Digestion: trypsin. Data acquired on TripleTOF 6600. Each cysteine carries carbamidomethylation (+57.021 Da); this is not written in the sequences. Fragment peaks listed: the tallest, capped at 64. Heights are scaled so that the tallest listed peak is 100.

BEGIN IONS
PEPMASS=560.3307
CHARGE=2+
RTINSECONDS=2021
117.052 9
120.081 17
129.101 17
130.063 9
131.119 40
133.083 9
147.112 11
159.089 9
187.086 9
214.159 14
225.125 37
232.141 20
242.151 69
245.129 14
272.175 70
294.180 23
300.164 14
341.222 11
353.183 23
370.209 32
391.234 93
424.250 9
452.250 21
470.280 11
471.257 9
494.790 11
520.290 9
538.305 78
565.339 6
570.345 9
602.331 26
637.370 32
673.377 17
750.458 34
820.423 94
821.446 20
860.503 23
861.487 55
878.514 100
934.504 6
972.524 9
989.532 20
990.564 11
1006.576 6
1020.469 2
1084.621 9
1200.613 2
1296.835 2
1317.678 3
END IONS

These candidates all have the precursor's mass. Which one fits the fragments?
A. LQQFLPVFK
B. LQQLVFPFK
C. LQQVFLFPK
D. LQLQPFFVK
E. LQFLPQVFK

LQQLVFPFK, listed as B. The matched b and y ions number 7 for A, 10 for B, 7 for C, 5 for D and 5 for E.

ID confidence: near certain, 99%
Annotated peaks: 878.514 (y7), 391.234 (y3), 538.305 (y4), 242.151 (b2), 861.487 (y7-NH3), 225.125 (b2-NH3), 750.458 (y6), 370.209 (b3), 637.370 (y5), 294.180 (y2), 353.183 (b3-NH3), 989.532 (y8-NH3), 120.081 (immonium F), 129.101 (y1-H2O), 214.159 (a2), 245.129 (internal-FP), 147.112 (y1), 341.222 (internal-QLV), 520.290 (y4-H2O), 565.339 (b5-NH3), 1006.576 (y8)